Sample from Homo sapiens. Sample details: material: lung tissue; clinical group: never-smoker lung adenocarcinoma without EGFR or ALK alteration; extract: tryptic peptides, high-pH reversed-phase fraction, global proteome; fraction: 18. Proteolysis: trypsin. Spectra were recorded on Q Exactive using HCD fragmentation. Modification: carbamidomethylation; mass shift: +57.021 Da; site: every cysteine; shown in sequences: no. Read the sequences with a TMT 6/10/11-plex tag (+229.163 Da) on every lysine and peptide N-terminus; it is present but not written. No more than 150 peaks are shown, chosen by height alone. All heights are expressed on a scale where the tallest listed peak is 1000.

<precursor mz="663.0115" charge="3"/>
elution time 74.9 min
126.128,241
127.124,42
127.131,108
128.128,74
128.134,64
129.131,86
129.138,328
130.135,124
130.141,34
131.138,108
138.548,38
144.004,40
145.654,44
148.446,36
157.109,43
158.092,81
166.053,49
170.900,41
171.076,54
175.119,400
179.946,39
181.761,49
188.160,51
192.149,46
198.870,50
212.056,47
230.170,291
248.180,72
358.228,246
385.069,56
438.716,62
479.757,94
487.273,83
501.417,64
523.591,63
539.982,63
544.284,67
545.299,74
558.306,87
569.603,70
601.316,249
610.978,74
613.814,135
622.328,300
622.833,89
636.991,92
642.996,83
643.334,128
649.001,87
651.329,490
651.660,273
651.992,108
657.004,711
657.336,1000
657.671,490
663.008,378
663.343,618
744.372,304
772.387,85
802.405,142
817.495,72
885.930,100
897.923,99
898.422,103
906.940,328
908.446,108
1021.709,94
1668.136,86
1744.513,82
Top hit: QEAADRERQEELQR
Confidence: 99%
Next best: nothing close
Mods: only the fixed ones; Monoisotopic mass: 1986.0082 Da; Matched intensity: 63%; Bond coverage: 10 of 13; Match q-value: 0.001; Source protein: Protein Hook homolog 2 (HOOK2, Q96ED9); Measured neutral mass: 1986.013 Da; Residues the ladder does not order: A4-D5, E11-Q13
Annotation: 175.119 y1 | 545.299 y4 | 802.405 y6 | 479.757 y7++ | 544.284 y8++ | 622.328 y9++ | 358.228 b1 | 487.273 b2 | 558.306 b3 | 744.372 b5 | 657.336 b9++ | 906.940 b13++ | 157.109 y1-H2O | 158.092 y1-NH3 | 613.814 y9-NH3++ | 657.004 prec-H2O+++ | 663.008 prec+++ | 230.170 tag ion | 126.128 reporter ion | 127.124 reporter ion | 127.131 reporter ion | 128.128 reporter ion | 128.134 reporter ion | 129.131 reporter ion | 129.138 reporter ion | 130.135 reporter ion | 130.141 reporter ion | 131.138 reporter ion | 622.833 y9++ iso1 | 663.343 prec+++ iso1